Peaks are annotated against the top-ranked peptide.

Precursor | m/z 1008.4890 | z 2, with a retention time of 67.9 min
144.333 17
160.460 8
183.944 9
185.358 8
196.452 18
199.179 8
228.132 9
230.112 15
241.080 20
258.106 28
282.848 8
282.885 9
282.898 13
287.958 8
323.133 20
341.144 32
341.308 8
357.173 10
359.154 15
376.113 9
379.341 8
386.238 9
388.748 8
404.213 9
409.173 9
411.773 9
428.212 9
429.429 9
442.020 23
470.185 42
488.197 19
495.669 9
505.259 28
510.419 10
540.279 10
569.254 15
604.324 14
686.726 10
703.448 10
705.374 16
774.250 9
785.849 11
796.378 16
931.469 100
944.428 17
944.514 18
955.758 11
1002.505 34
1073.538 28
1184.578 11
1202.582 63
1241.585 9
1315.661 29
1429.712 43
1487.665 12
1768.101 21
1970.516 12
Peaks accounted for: int. NI 228.132 | int. TQ 230.112 | int. QE 258.106 | b3-H2O 341.144 | int. QEV 357.173 | b3 359.154 | y3 404.213 | int. NIEA 428.212 | b4-H2O 470.185 | b4 488.197 | y4 505.259 | b5-H2O 569.254 | y5 604.324 | y6 705.374 | b7-H2O 796.378 | y8 931.469 | y9 1002.505 | y10 1073.538 | y11-H2O 1184.578 | y11 1202.582 | y12 1315.661 | y13 1429.712
Interpretation: ETQEVNIEAAPETVTQEK
Estimated probability: 0.98
Modifications: none
Calculated mass: 2014.9695 Da
Error: -3.0 ppm
Matched intensity: 59%
Backbone bonds with an ion: 12 of 17
Protein: Niban apoptosis regulator 1a (niban1a, A0A671URX7)
Location: 696-713
Organism: Sparus aurata

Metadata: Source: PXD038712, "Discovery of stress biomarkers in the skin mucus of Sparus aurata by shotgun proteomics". organism=Sparus aurata. Recorded for this sample: material: skin mucus; treatment: hypoxia. Digest: trypsin. The instrument was Q Exactive.